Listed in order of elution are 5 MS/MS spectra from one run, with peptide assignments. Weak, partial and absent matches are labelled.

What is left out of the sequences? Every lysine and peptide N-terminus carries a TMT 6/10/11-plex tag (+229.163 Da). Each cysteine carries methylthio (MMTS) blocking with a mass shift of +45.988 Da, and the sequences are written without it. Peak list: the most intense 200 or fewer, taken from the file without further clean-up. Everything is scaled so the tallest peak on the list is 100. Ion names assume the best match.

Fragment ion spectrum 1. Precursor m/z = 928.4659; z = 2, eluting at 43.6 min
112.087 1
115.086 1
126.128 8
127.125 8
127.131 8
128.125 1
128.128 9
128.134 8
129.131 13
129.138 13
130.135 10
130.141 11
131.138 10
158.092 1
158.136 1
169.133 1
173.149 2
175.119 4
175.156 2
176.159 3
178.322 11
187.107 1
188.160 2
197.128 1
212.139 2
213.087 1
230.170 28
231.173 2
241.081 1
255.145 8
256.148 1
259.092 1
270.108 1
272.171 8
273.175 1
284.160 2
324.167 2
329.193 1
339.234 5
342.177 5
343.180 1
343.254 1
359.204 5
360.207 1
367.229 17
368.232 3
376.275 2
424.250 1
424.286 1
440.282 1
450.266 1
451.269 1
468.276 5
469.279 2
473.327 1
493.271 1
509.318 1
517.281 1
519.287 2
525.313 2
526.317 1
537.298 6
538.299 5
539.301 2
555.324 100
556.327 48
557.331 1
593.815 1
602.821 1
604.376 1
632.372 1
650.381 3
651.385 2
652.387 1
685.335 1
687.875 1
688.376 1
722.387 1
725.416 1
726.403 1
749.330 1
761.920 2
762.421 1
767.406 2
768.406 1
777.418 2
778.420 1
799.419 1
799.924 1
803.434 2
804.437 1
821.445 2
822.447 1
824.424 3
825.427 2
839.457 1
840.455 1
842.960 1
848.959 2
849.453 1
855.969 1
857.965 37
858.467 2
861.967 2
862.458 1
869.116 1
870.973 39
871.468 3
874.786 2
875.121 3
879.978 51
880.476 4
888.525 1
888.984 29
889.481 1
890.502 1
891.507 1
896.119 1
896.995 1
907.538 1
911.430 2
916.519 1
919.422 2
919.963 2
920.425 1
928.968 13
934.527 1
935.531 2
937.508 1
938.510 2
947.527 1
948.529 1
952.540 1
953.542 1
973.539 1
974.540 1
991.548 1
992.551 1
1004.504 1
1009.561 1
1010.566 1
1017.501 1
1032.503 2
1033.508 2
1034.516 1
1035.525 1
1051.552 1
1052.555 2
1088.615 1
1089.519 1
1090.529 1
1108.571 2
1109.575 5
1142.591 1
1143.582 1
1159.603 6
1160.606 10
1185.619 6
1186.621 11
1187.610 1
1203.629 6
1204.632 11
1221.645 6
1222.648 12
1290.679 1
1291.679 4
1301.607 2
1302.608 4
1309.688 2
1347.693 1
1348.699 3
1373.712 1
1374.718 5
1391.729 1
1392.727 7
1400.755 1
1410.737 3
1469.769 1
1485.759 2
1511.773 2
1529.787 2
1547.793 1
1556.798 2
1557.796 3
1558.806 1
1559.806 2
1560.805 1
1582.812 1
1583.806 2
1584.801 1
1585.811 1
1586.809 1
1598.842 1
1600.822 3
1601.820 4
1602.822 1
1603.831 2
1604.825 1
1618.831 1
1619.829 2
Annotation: 112.087 immonium R-NH3; 126.128 reporter; 127.125 reporter; 127.131 reporter; 128.125 reporter; 128.128 reporter; 128.134 reporter; 129.131 reporter; 129.138 reporter; 130.135 reporter; 130.141 reporter; 131.138 reporter; 158.092 y(1)-NH3; 175.119 y(1); 230.170 intact tag; 231.173 intact tag iso1; 255.145 y(2)-NH3; 256.148 y(2)-NH3 iso1; 270.108 int GPD; 272.171 y(2); 273.175 y(2) iso1; 284.160 int PVS; 339.234 a(1); 342.177 y(3)-NH3; 343.180 y(3)-NH3 iso1; 359.204 y(3); 360.207 y(3) iso1; 367.229 b(1); 368.232 b(1) iso1; 440.282 a(2); 450.266 b(2)-H2O; 468.276 b(2); 469.279 b(2) iso1; 537.298 b(3)-H3PO4; 555.324 y(5); 556.327 y(5) iso1; 557.331 y(5) iso2; 602.821 y(12)-NH3++; 650.381 b(4)-H3PO4; 651.385 b(4)-H3PO4 iso1; 652.387 b(4)-H3PO4 iso2; 767.406 y(7); 768.406 y(7) iso1; 821.445 b(6)-H3PO4; 822.447 b(6)-H3PO4 iso1; 824.424 y(8); 825.427 y(8) iso1; 919.422 b(6); 920.425 b(6) iso1; 934.527 b(7)-H3PO4; 937.508 y(9); 991.548 b(8)-H3PO4; 992.551 b(8)-H3PO4 iso1; 1004.504 a(7); 1032.503 b(7); 1033.508 b(7) iso1; 1034.516 b(7) iso2; 1035.525 b(7) iso3; 1051.552 y(10); 1089.519 b(8); 1108.571 y(11); 1203.629 b(10)-H3PO4; 1204.632 y(12)-NH3; 1290.679 y(13)-H3PO4; 1301.607 b(10); 1391.729 y(14)-H3PO4
Potential peptides:
  HTS[Phospho]LGNLGPDPVSPR - 0.99

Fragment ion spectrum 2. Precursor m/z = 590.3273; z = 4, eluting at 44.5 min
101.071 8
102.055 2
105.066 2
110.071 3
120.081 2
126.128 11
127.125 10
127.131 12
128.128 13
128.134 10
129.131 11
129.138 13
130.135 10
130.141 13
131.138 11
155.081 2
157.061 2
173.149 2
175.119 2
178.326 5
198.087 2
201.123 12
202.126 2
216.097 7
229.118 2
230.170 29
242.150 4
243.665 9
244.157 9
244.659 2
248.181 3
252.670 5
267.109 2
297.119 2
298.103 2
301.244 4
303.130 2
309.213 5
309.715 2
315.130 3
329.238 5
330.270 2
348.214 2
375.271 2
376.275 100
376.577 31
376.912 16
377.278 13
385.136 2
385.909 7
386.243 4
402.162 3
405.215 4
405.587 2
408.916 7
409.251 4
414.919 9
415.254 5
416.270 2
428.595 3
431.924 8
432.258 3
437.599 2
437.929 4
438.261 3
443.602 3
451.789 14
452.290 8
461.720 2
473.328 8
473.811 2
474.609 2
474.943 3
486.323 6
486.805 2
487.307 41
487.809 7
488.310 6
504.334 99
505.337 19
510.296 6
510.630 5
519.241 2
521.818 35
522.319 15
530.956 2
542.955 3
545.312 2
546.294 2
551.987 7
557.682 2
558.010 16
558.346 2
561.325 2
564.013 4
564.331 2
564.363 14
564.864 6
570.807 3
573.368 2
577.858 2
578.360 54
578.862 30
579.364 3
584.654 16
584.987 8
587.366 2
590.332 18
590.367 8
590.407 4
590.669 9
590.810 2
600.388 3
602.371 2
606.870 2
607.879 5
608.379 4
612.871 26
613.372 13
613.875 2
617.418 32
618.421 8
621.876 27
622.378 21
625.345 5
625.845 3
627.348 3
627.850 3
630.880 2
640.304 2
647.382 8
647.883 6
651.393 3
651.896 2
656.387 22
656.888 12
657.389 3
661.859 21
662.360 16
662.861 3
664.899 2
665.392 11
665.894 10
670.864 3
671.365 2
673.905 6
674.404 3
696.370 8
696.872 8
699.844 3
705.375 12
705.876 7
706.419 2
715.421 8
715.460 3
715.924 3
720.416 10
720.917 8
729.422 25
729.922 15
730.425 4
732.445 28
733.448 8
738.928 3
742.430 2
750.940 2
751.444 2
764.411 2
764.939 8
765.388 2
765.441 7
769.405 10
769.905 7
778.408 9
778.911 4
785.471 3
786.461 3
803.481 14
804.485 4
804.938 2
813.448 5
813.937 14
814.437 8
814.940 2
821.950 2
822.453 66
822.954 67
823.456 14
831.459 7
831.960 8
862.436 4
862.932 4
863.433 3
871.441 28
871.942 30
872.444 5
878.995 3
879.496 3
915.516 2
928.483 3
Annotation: 101.071 immonium Q; 102.055 immonium E; 126.128 reporter; 127.125 reporter; 127.131 reporter; 128.128 reporter; 128.134 reporter; 129.131 reporter; 129.138 reporter; 130.135 reporter; 130.141 reporter; 131.138 reporter; 198.087 int SQ-H2O; 201.123 int LS; 202.126 int LS iso1; 216.097 int SQ; 229.118 int DL; 230.170 intact tag; 242.150 int LQ; 244.157 y(2)-NH3++; 244.659 y(2)-NH3++ iso1; 252.670 y(2)++; 301.244 a(1); 303.130 int SSQ; 309.213 y(3)++; 309.715 y(3)++ iso1; 315.130 int QAD; 329.238 b(1); 376.275 y(1); 377.278 y(1) iso1; 402.162 int SQAD; 416.270 b(2); 451.789 b(4)++; 452.290 b(4)++ iso1; 486.323 y(2)-H2O; 487.307 b(5)++; 487.809 b(5)++ iso1; 488.310 b(5)++ iso2; 504.334 y(2); 505.337 y(2) iso1; 521.818 b(6)-H3PO4++; 522.319 b(6)-H3PO4++ iso1; 545.312 b(3); 558.346 int EKA; 570.807 b(6)++; 578.360 b(7)-H3PO4++; 578.862 b(7)-H3PO4++ iso1; 579.364 b(7)-H3PO4++ iso2; 600.388 y(3)-NH3; 617.418 y(3); 618.421 y(3) iso1; 621.876 b(8)-H3PO4++; 622.378 b(8)-H3PO4++ iso1; 627.348 b(7)++; 627.850 b(7)++ iso1; 661.859 b(8)-H2O++; 662.360 b(8)-H2O++ iso1; 662.861 b(8)-H2O++ iso2; 665.392 b(9)-H3PO4++; 665.894 b(9)-H3PO4++ iso1; 670.864 b(8)++; 671.365 b(8)++ iso1; 705.375 b(9)-H2O++; 705.876 b(9)-H2O++ iso1; 715.421 y(4)-NH3; 729.422 b(10)-H3PO4++; 729.922 b(10)-H3PO4++ iso1; 730.425 b(10)-H3PO4++ iso2; 732.445 y(4); 733.448 y(4) iso1; 764.939 b(11)-H3PO4++; 765.441 b(11)-H3PO4++ iso1; 769.405 b(10)-H2O++; 769.905 b(10)-H2O++ iso1; 778.408 b(10)++; 778.911 b(10)++ iso1; 785.471 y(5)-H2O; 786.461 y(5)-NH3; 803.481 y(5); 804.485 y(5) iso1; 822.453 b(12)-H3PO4++; 822.954 b(12)-H3PO4++ iso1; 823.456 b(12)-H3PO4++ iso2; 862.436 b(12)-H2O++; 862.932 b(12)-H2O++ iso1; 863.433 b(12)-H2O++ iso2; 871.441 b(12)++; 871.942 b(12)++ iso1; 872.444 b(12)++ iso2; 878.995 b(13)-H3PO4++; 879.496 b(13)-H3PO4++ iso1
Potential peptides:
  VSEKAS[Phospho]LSSQADLQK - 0.99

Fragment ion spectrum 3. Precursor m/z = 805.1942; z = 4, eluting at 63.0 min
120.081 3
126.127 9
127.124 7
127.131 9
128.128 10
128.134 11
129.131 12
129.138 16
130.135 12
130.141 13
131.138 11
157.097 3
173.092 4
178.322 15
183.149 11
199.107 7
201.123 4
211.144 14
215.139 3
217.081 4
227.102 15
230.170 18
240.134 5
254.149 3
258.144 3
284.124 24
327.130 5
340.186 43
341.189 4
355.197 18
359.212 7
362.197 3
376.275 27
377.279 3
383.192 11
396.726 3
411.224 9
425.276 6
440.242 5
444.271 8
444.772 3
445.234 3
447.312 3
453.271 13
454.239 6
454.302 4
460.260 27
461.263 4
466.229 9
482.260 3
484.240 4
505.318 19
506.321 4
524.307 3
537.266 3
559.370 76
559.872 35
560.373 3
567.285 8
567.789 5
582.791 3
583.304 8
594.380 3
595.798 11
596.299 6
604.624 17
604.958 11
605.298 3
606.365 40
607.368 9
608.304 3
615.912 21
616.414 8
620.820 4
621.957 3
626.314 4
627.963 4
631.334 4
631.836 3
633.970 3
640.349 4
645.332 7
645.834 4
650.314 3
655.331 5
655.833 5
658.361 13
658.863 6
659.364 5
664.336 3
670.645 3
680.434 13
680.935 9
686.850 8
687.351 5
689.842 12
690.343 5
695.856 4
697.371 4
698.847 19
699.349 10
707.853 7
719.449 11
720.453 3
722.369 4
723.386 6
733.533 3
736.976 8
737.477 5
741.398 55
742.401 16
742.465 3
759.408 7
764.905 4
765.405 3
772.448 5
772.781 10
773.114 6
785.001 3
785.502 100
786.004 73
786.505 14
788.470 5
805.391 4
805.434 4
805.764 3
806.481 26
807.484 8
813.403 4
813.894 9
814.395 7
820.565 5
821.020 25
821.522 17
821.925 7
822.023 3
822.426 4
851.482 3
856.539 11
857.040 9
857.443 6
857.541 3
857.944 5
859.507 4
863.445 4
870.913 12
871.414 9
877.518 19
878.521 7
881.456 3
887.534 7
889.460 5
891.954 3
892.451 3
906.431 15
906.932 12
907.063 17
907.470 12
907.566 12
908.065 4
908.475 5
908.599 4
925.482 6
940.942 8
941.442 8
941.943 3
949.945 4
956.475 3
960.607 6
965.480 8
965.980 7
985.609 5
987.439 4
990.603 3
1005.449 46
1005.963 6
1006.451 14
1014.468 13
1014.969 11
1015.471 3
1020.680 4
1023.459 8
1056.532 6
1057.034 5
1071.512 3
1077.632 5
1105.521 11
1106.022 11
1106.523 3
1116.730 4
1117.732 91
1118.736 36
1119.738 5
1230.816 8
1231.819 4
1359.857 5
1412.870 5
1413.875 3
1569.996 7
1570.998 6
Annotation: 126.127 reporter; 127.124 reporter; 127.131 reporter; 128.128 reporter; 128.134 reporter; 129.131 reporter; 129.138 reporter; 130.135 reporter; 130.141 reporter; 131.138 reporter; 157.097 int GV; 173.092 int TA; 183.149 int PL-CO; 199.107 int TP; 201.123 int VT; 211.144 int PL; 227.102 int PE; 230.170 intact tag; 240.134 int AAP; 258.144 int GVT; 284.124 int PEG; 340.186 int PLE; 341.189 int PLE iso1; 359.212 b(1); 376.275 y(1); 377.279 y(1) iso1; 383.192 int PEGV; 411.224 int APLE; 453.271 int PLEI; 454.302 y(4)++; 460.260 b(2); 461.263 b(2) iso1; 484.240 int PEGVT; 559.370 y(6)++; 559.872 y(6)++ iso1; 560.373 y(6)++ iso2; 615.912 y(7)++; 616.414 y(7)++ iso1; 640.349 b(4)-H2O; 658.361 b(4); 659.364 b(4) iso1; 680.434 y(8)++; 680.935 y(8)++ iso1; 733.533 y(2); 736.976 y(9)++; 737.477 y(9)++ iso1; 741.398 b(5)-H2O; 742.401 b(5)-H2O iso1; 742.465 int PISSK; 759.408 b(5); 785.502 y(10)++; 786.004 y(10)++ iso1; 786.505 y(10)++ iso2; 820.565 y(3); 821.020 y(11)++; 821.522 y(11)++ iso1; 822.023 y(11)++ iso2; 856.539 y(12)++; 857.040 y(12)++ iso1; 857.541 y(12)++ iso2; 907.063 y(13)++; 907.566 y(13)++ iso1; 908.065 y(13)++ iso2; 925.482 b(7)-H3PO4; 1005.449 b(7)-H2O; 1006.451 b(7)-H2O iso1; 1020.680 y(5); 1023.459 b(7); 1117.732 y(6); 1118.736 y(6) iso1; 1119.738 y(6) iso2; 1230.816 y(7); 1231.819 y(7) iso1; 1359.857 y(8); 1569.996 y(10); 1570.998 y(10) iso1
Potential peptides:
  ETPTTPS[Phospho]PEGVTAAPLEIPISSKK - 0.70
  ETPTT[Phospho]PSPEGVTAAPLEIPISSKK - 0.30

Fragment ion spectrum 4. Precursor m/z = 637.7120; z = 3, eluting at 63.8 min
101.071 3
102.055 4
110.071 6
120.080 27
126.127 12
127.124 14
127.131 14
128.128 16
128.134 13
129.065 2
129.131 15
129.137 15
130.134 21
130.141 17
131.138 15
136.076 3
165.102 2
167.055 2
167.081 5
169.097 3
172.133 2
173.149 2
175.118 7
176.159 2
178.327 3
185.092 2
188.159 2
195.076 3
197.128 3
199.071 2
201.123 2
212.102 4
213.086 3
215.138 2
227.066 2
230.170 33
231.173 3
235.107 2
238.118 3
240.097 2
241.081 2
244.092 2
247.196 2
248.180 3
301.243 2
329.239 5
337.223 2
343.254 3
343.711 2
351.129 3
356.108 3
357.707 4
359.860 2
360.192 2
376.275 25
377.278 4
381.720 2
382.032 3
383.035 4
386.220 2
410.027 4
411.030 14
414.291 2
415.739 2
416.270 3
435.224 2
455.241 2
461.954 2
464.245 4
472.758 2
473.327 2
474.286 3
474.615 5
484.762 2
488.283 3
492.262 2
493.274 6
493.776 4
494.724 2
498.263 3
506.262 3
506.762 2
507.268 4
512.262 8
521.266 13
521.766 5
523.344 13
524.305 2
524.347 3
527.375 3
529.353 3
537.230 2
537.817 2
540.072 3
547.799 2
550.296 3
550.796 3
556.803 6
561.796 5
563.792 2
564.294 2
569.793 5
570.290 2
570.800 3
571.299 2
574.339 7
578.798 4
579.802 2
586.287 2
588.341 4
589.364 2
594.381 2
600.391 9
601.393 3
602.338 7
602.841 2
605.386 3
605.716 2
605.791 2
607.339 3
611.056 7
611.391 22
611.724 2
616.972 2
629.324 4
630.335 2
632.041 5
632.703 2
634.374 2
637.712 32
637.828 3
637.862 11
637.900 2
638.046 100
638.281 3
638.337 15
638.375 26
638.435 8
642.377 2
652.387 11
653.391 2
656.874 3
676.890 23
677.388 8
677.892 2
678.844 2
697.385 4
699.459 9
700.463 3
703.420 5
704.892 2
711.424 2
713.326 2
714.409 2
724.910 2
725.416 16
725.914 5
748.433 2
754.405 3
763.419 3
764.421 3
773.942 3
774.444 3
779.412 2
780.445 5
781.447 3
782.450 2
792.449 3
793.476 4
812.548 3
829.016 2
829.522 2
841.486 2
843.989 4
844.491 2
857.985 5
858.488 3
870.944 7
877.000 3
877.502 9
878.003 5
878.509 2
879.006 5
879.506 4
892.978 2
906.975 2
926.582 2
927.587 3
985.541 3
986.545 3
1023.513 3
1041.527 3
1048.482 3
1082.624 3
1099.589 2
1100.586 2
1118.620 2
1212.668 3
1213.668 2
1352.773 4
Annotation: 126.127 reporter; 127.124 reporter; 127.131 reporter; 128.128 reporter; 128.134 reporter; 129.131 reporter; 129.137 reporter; 130.134 reporter; 130.141 reporter; 131.138 reporter; 136.076 immonium Y; 175.118 y(1); 230.170 intact tag; 231.173 intact tag iso1; 301.243 a(1); 329.239 b(1); 416.270 b(2); 484.762 y(5)-NH3++; 493.274 y(5)++; 493.776 y(5)++ iso1; 529.353 b(3); 550.296 y(6)++; 550.796 y(6)++ iso1; 600.391 b(4); 601.393 b(4) iso1; 632.041 precursor-NH3+++; 637.712 precursor+++; 699.459 b(5); 700.463 b(5) iso1; 748.433 y(10)++; 812.548 b(6); 926.582 b(7); 927.587 b(7) iso1; 985.541 y(5); 986.545 y(5) iso1; 1099.589 y(6); 1100.586 y(6) iso1; 1212.668 y(7); 1213.668 y(7) iso1
Potential peptides:
  VSLAVLNPY[Phospho]IKR - 0.90

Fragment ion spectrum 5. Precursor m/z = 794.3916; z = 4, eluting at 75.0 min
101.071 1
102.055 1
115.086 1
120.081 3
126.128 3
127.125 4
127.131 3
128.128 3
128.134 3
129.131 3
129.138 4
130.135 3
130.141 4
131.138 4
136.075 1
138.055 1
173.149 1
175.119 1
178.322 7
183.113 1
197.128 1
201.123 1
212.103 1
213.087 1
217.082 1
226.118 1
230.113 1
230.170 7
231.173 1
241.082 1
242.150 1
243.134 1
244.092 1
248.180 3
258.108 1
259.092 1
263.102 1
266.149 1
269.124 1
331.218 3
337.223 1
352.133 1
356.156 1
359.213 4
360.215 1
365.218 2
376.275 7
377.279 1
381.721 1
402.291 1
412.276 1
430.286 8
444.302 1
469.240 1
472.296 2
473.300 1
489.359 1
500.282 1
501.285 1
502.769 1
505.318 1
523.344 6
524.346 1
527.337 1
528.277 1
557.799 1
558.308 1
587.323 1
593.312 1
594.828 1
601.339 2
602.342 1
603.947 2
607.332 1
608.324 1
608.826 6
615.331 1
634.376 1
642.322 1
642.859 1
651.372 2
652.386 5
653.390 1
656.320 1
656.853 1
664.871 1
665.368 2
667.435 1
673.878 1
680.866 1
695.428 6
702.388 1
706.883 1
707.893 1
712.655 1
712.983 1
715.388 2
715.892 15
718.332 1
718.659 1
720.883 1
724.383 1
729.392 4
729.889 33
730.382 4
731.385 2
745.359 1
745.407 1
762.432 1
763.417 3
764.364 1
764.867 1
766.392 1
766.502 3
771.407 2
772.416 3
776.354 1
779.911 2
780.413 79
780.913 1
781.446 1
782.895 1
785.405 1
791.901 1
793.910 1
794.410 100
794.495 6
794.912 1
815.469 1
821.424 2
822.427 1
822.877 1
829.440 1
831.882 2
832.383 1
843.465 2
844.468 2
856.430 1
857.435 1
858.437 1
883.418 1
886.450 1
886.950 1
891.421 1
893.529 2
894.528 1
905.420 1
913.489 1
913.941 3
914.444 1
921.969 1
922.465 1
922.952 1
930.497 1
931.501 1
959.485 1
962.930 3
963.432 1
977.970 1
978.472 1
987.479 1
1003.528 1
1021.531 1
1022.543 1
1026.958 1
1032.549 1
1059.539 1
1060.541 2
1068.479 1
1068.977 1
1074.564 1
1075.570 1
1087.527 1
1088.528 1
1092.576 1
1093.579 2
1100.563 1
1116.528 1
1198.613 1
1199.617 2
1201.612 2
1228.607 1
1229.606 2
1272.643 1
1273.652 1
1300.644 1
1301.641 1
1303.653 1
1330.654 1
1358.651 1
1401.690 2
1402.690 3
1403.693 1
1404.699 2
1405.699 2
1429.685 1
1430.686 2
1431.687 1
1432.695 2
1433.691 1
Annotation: 101.071 immonium Q; 102.055 immonium E; 126.128 reporter; 127.125 reporter; 127.131 reporter; 128.128 reporter; 128.134 reporter; 129.131 reporter; 129.138 reporter; 130.135 reporter; 130.141 reporter; 131.138 reporter; 230.170 intact tag; 231.173 intact tag iso1; 331.218 a(1); 359.213 b(1); 360.215 b(1) iso1; 376.275 y(1); 377.279 y(1) iso1; 444.302 a(2); 472.296 b(2); 473.300 b(2) iso1; 601.339 b(3); 602.342 b(3) iso1; 608.324 b(8)++; 664.871 b(9)++; 729.392 b(10)++; 766.392 y(4); 815.469 a(5); 843.465 b(5); 844.468 b(5) iso1; 886.450 b(14)++; 886.950 b(14)++ iso1; 921.969 b(15)++; 922.465 b(15)++ iso1; 930.497 b(6); 1059.539 b(7); 1198.613 b(8)-NH3
Potential peptides:
  ELEEISERLEEAGGATS[Phospho]AQVEM[Oxidation]NK - 0.55
  ELEEISERLEEAGGAT[Phospho]SAQVEM[Oxidation]NK - 0.30

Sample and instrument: The sample was obtained from Mus musculus. Conditions of this sample: strain: C57BL/6J; material: quadriceps muscle; extract: TiO2 phosphopeptide enrichment (acetyl-lysine flow-through); sex: female; mixed groups: young, aged, aged + Corylin, pooled reference. Digestion was done with trypsin. The instrument in this experiment was Orbitrap Fusion Lumos.